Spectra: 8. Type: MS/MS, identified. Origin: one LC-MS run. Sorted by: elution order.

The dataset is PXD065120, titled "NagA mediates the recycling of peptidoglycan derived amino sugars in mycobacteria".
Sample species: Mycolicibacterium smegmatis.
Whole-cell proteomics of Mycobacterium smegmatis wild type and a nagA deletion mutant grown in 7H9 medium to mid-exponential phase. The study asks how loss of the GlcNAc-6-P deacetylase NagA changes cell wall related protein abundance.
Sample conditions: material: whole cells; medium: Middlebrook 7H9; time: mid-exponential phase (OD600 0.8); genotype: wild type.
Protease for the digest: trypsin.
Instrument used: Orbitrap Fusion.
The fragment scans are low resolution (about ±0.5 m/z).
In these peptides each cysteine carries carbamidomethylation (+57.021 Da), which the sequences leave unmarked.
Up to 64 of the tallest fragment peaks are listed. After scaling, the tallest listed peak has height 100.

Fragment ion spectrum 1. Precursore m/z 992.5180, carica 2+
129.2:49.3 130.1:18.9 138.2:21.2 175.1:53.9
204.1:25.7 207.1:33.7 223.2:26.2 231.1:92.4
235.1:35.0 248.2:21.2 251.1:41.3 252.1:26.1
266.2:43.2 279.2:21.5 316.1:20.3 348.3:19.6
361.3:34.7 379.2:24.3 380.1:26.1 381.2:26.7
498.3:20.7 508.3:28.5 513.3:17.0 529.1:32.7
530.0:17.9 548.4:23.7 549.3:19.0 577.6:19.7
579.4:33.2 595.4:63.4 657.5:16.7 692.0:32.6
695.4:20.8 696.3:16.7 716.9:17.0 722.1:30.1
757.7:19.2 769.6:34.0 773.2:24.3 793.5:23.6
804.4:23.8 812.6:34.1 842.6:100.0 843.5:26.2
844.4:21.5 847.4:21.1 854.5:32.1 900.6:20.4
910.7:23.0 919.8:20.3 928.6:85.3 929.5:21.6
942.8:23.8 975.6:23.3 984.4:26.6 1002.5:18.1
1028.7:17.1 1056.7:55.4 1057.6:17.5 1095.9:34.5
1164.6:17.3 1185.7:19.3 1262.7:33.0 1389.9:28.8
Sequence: KHLEAGYEFVNTPHITK, probability 99%
Calculated monoisotopic mass: 1983.0214 Da | Error: +0.0 ppm | Precursor neutral mass: 1983.021 Da
Peak labels: {"928.6": "y16^2 or b8", "595.4": "y5", "1056.7": "y9", "129.2": "y1-H2O", "266.2": "b2", "361.3": "y3", "812.6": "b14^2", "579.4": "b5", "529.1": "y9^2", "508.3": "b4", "379.2": "b3", "793.5": "y7-NH3", "248.2": "y2 or b2-H2O", "695.4": "b12^2", "498.3": "y4", "1185.7": "y10", "1057.6": "y9 13C"}

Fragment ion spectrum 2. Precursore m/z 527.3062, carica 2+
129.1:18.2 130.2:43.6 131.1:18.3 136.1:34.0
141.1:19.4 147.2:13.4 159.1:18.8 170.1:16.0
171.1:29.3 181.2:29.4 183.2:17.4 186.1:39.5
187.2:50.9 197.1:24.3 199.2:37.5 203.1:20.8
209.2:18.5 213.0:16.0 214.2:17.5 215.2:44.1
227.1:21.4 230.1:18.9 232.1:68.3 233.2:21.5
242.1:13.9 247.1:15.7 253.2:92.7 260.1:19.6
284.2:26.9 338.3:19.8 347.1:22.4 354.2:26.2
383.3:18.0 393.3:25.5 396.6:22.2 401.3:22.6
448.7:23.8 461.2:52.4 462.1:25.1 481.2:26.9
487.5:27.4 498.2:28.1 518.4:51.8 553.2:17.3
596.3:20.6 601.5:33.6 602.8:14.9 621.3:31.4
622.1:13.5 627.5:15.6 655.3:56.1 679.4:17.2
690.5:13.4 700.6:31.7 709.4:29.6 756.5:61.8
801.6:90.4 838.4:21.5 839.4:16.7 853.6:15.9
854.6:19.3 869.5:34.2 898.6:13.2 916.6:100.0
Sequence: HDTVTVLLR, probability 99%
Calculated monoisotopic mass: 1052.5978 Da | Error: +0.0 ppm | Precursor neutral mass: 1052.598 Da
Peak labels: {"916.6": "y8", "253.2": "b2", "801.6": "y7", "518.4": "parent-H2O^2", "601.5": "y5", "700.6": "y6", "354.2": "b3", "401.3": "y3 or y7^2", "898.6": "y8-H2O"}

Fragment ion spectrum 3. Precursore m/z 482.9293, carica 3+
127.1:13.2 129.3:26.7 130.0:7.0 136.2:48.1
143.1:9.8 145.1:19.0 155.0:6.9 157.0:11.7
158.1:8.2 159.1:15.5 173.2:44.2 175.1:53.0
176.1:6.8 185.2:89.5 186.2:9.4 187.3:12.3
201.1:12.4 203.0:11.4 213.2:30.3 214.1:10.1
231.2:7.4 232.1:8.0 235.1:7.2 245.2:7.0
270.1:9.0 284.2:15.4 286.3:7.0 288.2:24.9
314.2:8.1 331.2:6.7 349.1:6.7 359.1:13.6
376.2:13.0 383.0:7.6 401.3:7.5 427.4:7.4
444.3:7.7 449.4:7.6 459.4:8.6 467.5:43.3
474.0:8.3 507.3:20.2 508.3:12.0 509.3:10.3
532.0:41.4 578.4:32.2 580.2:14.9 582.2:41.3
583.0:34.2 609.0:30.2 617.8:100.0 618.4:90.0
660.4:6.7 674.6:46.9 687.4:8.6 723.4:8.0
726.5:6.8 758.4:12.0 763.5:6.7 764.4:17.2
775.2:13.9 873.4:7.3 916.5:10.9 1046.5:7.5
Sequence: VLATEGTAEMLRR, probability 99%
Calculated monoisotopic mass: 1445.7660 Da | Error: +0.0 ppm | Precursor neutral mass: 1445.766 Da
Peak labels: {"617.8": "y11^2", "185.2": "a2", "175.1": "y1", "674.6": "y12^2", "467.5": "y8^2", "532.0": "y9^2", "582.2": "y10^2", "213.2": "b2", "288.2": "y4^2", "284.2": "b3", "775.2": "y6", "758.4": "y6-NH3", "157.0": "y1-H2O", "916.5": "y8-NH3", "687.4": "y5-NH3", "314.2": "y2-NH3", "444.3": "y3", "427.4": "y3-NH3", "286.3": "b6^2", "331.2": "y2"}

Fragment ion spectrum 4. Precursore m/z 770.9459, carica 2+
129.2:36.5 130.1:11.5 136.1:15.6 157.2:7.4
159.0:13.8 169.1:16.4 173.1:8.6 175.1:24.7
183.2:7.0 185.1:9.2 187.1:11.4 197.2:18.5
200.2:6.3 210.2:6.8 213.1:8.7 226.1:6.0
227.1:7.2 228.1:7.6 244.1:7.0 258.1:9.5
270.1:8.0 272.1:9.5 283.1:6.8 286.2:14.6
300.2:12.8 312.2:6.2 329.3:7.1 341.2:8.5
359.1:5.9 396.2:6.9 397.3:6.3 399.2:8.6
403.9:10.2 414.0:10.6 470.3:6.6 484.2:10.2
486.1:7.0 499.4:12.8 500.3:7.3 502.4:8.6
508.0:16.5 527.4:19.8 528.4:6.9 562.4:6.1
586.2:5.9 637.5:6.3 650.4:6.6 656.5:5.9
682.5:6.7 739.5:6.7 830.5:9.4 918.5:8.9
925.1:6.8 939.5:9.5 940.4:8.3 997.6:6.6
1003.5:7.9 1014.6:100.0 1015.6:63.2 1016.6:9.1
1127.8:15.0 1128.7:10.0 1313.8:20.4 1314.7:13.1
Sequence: KVWLPSGGTLVIDR, probability 90%
Calculated monoisotopic mass: 1539.8773 Da | Error: -0.0 ppm | Precursor neutral mass: 1539.877 Da
Peak labels: {"1014.6": "y10", "1015.6": "y10 13C", "175.1": "y1", "1313.8": "y12", "527.4": "b4", "508.0": "y10^2", "1127.8": "y11", "159.0": "imm. W", "1314.7": "y12 13C", "499.4": "a4", "1128.7": "y11 13C", "272.1": "y2-H2O", "830.5": "y8", "502.4": "y4", "228.1": "b2", "157.2": "y1-H2O", "396.2": "b3-H2O", "528.4": "b4 13C", "210.2": "b2-H2O", "997.6": "y10-NH3", "200.2": "a2"}

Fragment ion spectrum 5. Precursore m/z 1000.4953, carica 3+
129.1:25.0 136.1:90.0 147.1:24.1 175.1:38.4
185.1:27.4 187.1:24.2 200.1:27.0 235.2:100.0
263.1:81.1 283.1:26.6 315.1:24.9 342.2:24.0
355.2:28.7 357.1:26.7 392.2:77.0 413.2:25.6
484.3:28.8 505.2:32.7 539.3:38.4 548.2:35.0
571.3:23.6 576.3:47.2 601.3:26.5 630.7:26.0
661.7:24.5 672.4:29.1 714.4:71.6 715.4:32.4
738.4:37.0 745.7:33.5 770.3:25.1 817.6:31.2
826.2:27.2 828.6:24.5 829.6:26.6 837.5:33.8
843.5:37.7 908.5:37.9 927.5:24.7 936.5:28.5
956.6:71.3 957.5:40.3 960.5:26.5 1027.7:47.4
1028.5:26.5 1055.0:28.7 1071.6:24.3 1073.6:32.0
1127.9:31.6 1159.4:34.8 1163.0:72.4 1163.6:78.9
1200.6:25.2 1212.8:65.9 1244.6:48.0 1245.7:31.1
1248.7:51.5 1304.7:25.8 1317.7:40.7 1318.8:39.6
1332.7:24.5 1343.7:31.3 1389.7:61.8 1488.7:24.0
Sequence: YVELAVAQADSGAHVVGPSGMMDGQVAAIR, probability 90%
Calculated monoisotopic mass: 2998.4641 Da | Error: -0.0 ppm | Precursor neutral mass: 2998.464 Da
Peak labels: {"235.2": "a2", "136.1": "imm. Y", "263.1": "b2", "392.2": "b3", "1163.0": "y24^2 or b24-H2O^2", "714.4": "y7", "1212.8": "y25^2", "1389.7": "y14", "576.3": "b5", "175.1": "y1", "505.2": "b4", "715.4": "y7 13C", "1127.9": "y23^2", "829.6": "y8", "960.5": "y9", "1304.7": "y27^2", "413.2": "y4-NH3", "1332.7": "y13", "1488.7": "y15", "342.2": "y3-NH3"}

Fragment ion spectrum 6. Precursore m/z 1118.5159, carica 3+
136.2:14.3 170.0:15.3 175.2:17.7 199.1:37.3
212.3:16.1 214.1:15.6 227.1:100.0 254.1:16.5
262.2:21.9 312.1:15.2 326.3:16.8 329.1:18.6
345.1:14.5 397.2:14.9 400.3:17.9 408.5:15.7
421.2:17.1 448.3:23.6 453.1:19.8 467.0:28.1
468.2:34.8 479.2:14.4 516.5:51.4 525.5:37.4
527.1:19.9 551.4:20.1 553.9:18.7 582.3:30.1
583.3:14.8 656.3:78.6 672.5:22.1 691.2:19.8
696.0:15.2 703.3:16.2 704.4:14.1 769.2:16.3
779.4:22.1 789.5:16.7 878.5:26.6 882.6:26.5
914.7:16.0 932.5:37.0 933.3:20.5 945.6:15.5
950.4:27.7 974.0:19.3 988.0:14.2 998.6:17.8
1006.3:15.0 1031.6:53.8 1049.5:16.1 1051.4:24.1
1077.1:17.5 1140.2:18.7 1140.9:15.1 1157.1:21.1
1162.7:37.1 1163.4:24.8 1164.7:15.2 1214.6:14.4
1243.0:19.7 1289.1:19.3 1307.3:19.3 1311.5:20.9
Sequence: HPTIESLATVIIEGEPEPEPYDEDEDWSR, probability 90%
Calculated monoisotopic mass: 3352.5259 Da | Error: -0.0 ppm | Precursor neutral mass: 3352.526 Da
Peak labels: {"656.3": "y10^2", "1031.6": "b10-H2O", "525.5": "b10^2", "1162.7": "b11", "932.5": "b9-H2O", "582.3": "b11^2", "950.4": "b9", "882.6": "y14^2", "1051.4": "y8", "448.3": "y3", "262.2": "y2", "1311.5": "y10", "175.2": "y1", "1049.5": "b10", "1214.6": "y9"}

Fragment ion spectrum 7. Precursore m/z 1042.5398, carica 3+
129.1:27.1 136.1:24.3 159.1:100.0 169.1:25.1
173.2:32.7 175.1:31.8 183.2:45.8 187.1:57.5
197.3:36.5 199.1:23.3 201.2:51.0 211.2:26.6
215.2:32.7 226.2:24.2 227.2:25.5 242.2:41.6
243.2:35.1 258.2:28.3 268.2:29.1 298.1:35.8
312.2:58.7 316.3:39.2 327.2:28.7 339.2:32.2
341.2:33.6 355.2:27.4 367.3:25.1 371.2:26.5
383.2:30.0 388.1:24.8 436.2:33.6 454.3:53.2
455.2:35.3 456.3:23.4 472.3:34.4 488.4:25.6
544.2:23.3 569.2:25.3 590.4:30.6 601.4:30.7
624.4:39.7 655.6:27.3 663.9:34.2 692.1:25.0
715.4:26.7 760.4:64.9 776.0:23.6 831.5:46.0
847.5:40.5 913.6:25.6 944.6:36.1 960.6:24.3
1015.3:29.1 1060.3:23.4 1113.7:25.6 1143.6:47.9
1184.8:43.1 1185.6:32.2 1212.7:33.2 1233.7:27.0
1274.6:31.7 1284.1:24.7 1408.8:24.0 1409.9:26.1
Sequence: IGALFVNPGGPGASAVDTVAGMGAALAGTEIGQR, probability 90%
Calculated monoisotopic mass: 3124.5975 Da | Error: +0.0 ppm | Precursor neutral mass: 3124.598 Da
Peak labels: {"760.4": "y7", "1143.6": "y12", "831.5": "y8", "242.2": "b3", "944.6": "y9", "175.1": "y1", "1274.6": "y13", "601.4": "b6", "355.2": "b4", "655.6": "b15^2", "715.4": "b7", "1409.9": "b16 13C", "1408.8": "b16"}

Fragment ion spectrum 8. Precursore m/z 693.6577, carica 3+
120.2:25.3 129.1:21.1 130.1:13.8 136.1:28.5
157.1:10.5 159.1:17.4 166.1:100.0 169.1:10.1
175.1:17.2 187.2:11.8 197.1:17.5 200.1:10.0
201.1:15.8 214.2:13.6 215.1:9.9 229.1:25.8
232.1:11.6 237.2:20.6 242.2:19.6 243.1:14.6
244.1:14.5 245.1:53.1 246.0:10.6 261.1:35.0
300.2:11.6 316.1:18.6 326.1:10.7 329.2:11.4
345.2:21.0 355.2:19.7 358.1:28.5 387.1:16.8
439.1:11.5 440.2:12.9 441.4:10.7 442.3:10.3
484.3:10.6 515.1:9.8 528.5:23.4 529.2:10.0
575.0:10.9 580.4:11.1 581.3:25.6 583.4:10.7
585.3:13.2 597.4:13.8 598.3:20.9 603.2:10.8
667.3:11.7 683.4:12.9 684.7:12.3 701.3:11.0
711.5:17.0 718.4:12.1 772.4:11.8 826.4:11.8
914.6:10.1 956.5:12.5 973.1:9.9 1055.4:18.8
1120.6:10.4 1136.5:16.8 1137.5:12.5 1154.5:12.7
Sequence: QIIENLDNDVMELDEAAF, probability 99%
Calculated monoisotopic mass: 2077.9514 Da | Error: -0.1 ppm | Precursor neutral mass: 2077.951 Da
Peak labels: {"166.1": "y1", "581.3": "b5-NH3", "120.2": "imm. F", "528.5": "b9^2", "598.3": "b5", "237.2": "y2", "355.2": "b3", "242.2": "b2", "1055.4": "b9", "711.5": "b6", "214.2": "a2", "1154.5": "b10", "826.4": "b7", "484.3": "b4"}